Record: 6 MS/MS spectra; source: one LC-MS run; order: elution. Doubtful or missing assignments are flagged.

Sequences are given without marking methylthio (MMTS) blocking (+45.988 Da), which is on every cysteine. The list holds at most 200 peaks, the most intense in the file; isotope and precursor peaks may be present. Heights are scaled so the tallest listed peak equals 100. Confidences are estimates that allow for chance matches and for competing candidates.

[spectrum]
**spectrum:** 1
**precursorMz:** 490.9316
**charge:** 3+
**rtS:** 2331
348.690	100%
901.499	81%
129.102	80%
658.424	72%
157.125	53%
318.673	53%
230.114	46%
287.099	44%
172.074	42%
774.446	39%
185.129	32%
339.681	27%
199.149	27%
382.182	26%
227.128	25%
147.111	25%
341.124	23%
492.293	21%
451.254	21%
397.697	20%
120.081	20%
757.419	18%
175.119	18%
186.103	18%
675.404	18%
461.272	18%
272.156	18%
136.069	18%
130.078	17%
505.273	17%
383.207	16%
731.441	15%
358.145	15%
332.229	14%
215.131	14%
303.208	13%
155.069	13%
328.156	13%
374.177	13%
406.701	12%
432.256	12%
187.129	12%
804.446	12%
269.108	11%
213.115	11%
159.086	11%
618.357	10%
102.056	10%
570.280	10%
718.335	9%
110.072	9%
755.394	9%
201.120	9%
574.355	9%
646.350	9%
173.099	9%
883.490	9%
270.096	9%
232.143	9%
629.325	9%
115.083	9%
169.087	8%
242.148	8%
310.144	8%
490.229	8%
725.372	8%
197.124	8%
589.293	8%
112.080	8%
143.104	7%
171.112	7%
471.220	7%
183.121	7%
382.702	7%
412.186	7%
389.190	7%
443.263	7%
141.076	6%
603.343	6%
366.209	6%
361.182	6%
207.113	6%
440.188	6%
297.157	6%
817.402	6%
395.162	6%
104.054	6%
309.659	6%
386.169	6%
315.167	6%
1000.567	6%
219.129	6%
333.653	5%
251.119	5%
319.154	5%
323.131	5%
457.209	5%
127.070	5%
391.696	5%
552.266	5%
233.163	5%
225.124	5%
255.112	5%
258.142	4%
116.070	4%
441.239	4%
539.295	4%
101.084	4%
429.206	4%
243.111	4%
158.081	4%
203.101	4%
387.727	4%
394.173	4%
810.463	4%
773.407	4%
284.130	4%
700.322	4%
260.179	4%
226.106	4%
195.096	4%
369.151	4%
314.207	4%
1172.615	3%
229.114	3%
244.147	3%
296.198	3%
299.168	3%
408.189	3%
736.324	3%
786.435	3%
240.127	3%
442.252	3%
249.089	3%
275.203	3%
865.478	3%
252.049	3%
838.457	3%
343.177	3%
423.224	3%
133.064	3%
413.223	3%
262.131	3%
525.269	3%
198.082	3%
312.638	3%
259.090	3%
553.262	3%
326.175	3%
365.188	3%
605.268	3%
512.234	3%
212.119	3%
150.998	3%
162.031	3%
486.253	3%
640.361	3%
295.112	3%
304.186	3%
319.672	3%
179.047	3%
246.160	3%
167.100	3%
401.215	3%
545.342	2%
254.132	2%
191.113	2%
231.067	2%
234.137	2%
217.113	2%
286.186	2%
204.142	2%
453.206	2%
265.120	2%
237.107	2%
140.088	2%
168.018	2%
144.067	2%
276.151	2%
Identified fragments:
ion	m/z
E immonium	102.06
y1-H2O	129.10
y1	147.11
b2	185.13
b3	299.17
y3	332.23
y8-H2O++	442.25
y4-H2O	443.26
y8++	451.25
b5-H2O	453.21
y4	461.27
b5	471.22
b6-NH3	553.26
y5	574.36
y6	675.40
y7-H2O	786.44
y7	804.45
y8-H2O	883.49
y8	901.50
y9	1000.57
y11	1172.62
Interpretation: IANGDVPETIEGKK
ID confidence: uncertain, 60%
Close rivals: IANGDVPETLEGKK (outside chance, 35%)
Leucine and isoleucine cannot be told apart here.

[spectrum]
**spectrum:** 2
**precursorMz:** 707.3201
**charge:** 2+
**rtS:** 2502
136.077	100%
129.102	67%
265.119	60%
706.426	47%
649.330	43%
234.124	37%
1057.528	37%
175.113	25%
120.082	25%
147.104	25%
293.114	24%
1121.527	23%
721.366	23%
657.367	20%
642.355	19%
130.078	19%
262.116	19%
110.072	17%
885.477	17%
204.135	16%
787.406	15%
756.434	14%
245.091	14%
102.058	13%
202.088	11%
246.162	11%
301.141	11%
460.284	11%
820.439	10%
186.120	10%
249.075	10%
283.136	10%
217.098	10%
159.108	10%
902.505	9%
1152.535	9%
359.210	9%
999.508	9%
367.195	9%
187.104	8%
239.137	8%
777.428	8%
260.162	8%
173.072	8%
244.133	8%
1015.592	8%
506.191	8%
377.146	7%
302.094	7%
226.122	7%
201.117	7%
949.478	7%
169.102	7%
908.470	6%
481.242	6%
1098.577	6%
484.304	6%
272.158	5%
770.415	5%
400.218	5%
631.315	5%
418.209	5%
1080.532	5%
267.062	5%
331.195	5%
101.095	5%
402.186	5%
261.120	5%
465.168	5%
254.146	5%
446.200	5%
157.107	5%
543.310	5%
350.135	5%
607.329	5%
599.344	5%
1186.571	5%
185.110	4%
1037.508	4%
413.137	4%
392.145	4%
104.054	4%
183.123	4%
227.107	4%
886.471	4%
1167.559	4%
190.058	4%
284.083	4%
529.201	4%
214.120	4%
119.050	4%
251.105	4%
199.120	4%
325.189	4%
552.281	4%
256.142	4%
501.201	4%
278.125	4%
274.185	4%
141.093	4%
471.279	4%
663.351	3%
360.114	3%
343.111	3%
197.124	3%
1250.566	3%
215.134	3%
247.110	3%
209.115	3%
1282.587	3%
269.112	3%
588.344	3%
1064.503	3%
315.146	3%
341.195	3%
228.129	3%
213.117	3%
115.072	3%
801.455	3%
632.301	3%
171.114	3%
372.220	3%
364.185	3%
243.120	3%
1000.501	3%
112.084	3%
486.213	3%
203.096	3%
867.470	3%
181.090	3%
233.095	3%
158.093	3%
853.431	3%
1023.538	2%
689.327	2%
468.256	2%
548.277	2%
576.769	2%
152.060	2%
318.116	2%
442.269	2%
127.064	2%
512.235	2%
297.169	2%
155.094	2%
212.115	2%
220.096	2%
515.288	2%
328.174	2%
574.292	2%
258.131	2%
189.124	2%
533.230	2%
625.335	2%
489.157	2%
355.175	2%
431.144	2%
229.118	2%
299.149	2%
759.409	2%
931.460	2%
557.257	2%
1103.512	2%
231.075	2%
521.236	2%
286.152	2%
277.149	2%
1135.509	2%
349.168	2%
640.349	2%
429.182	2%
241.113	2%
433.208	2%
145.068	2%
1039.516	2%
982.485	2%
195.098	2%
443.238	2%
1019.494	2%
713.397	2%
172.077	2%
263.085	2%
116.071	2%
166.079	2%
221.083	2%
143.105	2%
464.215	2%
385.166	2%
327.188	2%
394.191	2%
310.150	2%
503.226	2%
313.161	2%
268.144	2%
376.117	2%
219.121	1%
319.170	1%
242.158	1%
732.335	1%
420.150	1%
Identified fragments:
ion	m/z
M immonium	104.05
Y immonium	136.08
y1-NH3	158.09
a2	265.12
b2	293.11
b3	350.14
internal EGDE	431.14
y4	460.28
b4	465.17
y5	607.33
y6-CH4SO	657.37
y6	721.37
y7-CH4SO	756.43
y7	820.44
y8-CH4SO	885.48
y8-H2O	931.46
y8	949.48
y9-CH4SO	1000.50
y10-CH4SO	1057.53
y9	1064.50
y10-H2O	1103.51
y10	1121.53
y11-CH4SO	1186.57
y11	1250.57
Interpretation: YEGDEVNM[+15.9949]TLAR
ID confidence: secure, 99%

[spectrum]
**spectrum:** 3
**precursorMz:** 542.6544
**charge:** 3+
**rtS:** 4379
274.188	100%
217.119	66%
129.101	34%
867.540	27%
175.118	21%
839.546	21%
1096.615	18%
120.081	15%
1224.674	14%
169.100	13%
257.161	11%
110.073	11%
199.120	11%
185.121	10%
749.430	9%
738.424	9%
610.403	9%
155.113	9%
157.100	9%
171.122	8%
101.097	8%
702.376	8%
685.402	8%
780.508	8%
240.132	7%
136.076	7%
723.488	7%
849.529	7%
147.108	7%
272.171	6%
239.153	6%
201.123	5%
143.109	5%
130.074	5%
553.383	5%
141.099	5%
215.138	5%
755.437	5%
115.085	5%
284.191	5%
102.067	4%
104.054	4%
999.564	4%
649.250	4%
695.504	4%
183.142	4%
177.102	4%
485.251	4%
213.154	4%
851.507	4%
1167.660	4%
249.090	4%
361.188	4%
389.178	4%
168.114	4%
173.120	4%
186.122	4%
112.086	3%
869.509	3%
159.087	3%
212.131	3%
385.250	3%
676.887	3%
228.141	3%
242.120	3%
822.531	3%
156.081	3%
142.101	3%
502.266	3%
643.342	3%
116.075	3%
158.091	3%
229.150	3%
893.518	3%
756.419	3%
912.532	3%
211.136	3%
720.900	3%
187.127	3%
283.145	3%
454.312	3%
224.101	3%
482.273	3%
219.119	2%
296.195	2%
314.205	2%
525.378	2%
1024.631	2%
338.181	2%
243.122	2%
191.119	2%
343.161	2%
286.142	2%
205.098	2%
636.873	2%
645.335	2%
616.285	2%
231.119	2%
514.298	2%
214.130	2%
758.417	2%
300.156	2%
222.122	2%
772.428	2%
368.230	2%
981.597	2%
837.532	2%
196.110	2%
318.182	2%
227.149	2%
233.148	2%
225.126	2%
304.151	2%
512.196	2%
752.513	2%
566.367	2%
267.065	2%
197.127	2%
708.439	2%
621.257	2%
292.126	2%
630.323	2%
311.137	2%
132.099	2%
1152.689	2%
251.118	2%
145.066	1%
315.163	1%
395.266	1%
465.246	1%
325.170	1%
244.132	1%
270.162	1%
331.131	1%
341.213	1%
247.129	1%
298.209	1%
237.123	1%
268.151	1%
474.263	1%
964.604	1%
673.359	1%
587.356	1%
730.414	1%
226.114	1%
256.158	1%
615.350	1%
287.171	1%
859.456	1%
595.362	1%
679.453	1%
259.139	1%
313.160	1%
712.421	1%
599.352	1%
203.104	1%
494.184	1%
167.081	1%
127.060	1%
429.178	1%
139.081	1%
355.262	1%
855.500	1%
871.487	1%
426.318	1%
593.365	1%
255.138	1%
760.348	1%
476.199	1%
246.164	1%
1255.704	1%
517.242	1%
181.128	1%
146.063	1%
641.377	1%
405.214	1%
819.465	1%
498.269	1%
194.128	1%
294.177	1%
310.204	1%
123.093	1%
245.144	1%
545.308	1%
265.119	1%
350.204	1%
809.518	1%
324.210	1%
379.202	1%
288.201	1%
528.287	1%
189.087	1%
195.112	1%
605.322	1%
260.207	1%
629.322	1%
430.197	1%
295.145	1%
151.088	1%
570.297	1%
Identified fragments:
ion	m/z
R-NH3 immonium	112.09
b3-H2O++	120.08
y1-NH3	158.09
b2-H2O	168.11
b2-NH3	169.10
y1	175.12
y3++	195.11
b3-H2O	239.15
b3-NH3	240.13
b3	257.16
y2	274.19
internal GFI	318.18
internal SGFI	405.21
internal PIRD	482.27
b6	498.27
internal PSGFI	502.27
y4-NH3	528.29
y4	545.31
y10++	593.37
internal PSGFIL	615.35
y11++	636.87
y5-NH3	641.38
b7	645.34
b13++	676.89
y12++	685.40
y6-NH3	738.42
y14++	749.43
b8	758.42
y7-NH3	851.51
y8-NH3	964.60
y11-NH3	1255.70
Interpretation: KGAPSGFILPIRDVR
ID confidence: secure, 99%

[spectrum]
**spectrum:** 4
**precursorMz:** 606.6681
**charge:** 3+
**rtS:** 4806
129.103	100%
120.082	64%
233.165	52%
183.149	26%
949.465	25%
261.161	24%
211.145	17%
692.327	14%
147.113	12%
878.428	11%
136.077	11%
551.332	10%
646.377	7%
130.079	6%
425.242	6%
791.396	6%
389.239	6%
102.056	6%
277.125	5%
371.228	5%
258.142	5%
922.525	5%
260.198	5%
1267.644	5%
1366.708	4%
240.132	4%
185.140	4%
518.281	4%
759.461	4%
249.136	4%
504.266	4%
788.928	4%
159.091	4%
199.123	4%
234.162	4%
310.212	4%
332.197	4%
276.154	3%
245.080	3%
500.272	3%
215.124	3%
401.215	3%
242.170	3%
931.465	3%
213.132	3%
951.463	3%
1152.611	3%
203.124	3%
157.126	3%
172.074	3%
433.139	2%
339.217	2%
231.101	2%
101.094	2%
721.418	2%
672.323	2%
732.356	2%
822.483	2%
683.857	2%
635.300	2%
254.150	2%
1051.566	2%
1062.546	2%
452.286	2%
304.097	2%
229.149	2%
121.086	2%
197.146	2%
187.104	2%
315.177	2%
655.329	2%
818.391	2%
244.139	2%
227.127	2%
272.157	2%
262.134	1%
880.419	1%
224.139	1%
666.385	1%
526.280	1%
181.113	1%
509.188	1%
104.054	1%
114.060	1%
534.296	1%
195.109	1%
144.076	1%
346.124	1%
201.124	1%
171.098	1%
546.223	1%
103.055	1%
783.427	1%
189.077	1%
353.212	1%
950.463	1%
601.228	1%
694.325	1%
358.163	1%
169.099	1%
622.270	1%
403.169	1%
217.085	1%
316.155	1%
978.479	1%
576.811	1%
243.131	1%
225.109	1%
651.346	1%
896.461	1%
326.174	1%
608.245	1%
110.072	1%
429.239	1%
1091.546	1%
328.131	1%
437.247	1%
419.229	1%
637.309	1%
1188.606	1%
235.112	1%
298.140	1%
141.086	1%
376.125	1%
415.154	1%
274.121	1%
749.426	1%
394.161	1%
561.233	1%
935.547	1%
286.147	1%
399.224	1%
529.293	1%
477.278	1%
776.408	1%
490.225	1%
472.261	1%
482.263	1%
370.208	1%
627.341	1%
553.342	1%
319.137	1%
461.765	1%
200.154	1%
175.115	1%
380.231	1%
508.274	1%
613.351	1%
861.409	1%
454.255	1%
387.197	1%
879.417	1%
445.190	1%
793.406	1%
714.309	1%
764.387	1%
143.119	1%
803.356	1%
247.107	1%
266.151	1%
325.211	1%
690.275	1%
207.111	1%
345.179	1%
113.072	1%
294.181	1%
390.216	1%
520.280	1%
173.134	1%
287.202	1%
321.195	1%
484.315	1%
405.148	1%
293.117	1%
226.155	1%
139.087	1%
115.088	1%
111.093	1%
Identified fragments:
ion	m/z
E immonium	102.06
y1-H2O	129.10
Y immonium	136.08
y1	147.11
b2-H2O	224.14
y2-H2O	258.14
y2	276.15
y5-NH3++	315.18
b3-H2O	321.20
y3-H2O	371.23
y6++	380.23
y3	389.24
b4	452.29
y7++	461.77
y4-H2O	500.27
y4	518.28
y8++	526.28
y9++	576.81
y5	646.38
b6	666.39
y11++	683.86
b7-H2O	749.43
y6	759.46
y13++	788.93
b8	896.46
y7	922.53
y8	1051.57
y9	1152.61
y10	1267.64
y11	1366.71
Interpretation: [+42.0106]-AKPIVDTEYIKEIEK
ID confidence: secure, 99%

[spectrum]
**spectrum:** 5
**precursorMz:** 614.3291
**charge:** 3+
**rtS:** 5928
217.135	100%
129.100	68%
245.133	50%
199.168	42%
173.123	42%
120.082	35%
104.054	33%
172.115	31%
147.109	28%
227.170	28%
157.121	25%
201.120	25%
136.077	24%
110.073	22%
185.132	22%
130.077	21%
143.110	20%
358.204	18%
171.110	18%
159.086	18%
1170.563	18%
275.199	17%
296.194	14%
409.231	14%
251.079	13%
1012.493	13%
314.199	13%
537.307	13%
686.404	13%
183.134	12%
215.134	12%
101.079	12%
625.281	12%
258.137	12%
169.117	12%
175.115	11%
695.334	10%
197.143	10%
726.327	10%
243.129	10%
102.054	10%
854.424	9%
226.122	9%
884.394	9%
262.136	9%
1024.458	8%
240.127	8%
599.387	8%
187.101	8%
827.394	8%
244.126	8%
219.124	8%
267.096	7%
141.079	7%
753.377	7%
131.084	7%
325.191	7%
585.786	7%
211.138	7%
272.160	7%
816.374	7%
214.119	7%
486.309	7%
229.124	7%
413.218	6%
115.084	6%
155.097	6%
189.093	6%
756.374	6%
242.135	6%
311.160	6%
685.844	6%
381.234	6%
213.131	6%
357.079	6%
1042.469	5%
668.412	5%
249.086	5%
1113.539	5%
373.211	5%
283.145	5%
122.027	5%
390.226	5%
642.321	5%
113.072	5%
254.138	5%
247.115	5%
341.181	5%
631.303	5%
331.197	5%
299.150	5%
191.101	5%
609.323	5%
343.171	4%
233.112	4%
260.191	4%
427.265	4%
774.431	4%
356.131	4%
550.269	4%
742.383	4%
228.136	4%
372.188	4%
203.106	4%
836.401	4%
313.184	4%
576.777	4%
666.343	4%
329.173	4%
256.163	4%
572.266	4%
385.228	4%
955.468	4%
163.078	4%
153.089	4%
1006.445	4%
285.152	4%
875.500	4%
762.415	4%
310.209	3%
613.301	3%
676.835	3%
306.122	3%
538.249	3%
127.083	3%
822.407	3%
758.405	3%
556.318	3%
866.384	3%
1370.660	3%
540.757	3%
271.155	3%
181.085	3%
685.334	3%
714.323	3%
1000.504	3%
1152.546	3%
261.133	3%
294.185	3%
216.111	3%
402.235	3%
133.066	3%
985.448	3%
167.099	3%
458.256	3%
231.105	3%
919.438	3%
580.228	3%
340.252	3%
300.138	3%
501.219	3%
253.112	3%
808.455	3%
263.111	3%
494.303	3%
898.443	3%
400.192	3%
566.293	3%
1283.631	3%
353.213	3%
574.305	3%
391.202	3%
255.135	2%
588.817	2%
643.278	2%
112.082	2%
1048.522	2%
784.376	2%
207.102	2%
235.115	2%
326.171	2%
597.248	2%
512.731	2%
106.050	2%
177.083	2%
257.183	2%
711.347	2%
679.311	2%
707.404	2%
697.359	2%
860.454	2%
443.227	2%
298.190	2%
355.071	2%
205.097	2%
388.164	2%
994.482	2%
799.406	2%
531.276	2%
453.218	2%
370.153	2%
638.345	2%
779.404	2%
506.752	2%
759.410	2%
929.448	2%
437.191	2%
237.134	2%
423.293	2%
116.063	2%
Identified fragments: none
Interpretation: unknown

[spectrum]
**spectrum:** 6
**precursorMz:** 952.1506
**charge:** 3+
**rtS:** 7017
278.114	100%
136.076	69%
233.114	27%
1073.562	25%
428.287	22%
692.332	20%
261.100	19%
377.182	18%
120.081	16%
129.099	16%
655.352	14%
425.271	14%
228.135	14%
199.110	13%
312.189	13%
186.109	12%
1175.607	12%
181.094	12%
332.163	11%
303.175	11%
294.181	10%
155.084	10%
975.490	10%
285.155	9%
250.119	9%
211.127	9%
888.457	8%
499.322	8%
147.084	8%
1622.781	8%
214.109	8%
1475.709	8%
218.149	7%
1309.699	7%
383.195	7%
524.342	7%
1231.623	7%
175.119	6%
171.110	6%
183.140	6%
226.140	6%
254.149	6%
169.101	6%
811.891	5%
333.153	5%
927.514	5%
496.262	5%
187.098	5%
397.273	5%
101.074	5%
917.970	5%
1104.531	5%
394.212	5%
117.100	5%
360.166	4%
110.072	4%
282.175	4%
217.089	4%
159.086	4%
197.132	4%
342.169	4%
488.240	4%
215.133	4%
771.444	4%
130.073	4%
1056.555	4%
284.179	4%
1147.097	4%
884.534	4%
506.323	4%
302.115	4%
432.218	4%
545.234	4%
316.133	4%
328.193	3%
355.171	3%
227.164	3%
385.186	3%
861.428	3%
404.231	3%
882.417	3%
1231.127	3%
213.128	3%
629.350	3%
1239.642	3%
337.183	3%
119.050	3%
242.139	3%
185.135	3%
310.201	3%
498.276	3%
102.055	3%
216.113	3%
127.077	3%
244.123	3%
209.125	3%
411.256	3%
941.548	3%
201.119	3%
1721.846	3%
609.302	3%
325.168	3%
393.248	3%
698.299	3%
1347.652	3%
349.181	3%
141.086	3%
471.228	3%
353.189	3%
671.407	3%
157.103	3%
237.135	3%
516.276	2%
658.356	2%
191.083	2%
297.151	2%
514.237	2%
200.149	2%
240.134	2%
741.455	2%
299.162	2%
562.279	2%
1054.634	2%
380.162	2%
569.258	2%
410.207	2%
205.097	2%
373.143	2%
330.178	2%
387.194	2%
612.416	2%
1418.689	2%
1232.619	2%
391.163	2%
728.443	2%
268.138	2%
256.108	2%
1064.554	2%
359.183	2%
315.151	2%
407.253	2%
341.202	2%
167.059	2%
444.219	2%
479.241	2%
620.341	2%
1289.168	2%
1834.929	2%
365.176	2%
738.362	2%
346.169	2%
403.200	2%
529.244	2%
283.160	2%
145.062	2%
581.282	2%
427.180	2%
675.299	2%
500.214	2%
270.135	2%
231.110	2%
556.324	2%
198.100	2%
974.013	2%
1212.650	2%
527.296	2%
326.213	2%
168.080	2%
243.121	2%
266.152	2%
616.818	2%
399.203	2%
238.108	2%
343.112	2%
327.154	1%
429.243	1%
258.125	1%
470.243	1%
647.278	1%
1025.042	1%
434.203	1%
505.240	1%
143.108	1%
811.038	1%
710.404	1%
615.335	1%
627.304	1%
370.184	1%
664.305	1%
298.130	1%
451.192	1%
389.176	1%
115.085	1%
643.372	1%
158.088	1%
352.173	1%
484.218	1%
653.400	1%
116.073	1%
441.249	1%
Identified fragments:
ion	m/z
E immonium	102.06
F immonium	120.08
Y immonium	136.08
y1	175.12
internal GF	205.10
internal VQ	228.14
a2	250.12
b2	278.11
internal VQG	285.16
internal PVP	294.18
y3	303.18
internal QGF	333.15
b3	377.18
internal FGAD	391.16
internal GFPT	403.20
y4	432.22
y9-H2O++	479.24
b4	505.24
internal PTILV	524.34
b5-NH3	545.23
y11++	616.82
y6	692.33
y14++	738.36
y15++	811.89
y16++	861.43
y8	888.46
y17++	917.97
y9	975.49
y19++	1025.04
y20-H2O++	1064.55
y20++	1073.56
y10	1104.53
y21++	1147.10
y22++	1175.61
y23-NH3++	1231.13
y23-NH3++ isotope	1231.62
y23++	1239.64
y24++	1289.17
y12	1347.65
y13	1418.69
y14	1475.71
y15	1622.78
y16	1721.85
y17	1834.93
Interpretation: YNVQGFPTILVFGADKESPVPYEGAR
ID confidence: secure, 99%
Apparently also in the isolation window: KWETLLLGLGASGSEPGVEGEEIAPLAK, 3+, precursor 951.17. Ions: y2 218.15, y4 428.29, y5 499.32, b5 658.36, y7 741.46, b6 771.44, y9 927.51, b8 941.55, b9 1054.63, y10 1056.56, y12 1212.65, y13 1309.70

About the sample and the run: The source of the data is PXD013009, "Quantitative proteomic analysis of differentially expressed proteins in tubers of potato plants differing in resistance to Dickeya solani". This sample is of Solanum tuberosum origin. Sample conditions: material: tuber tissue. enzyme=trypsin. Acquisition instrument: Q Exactive.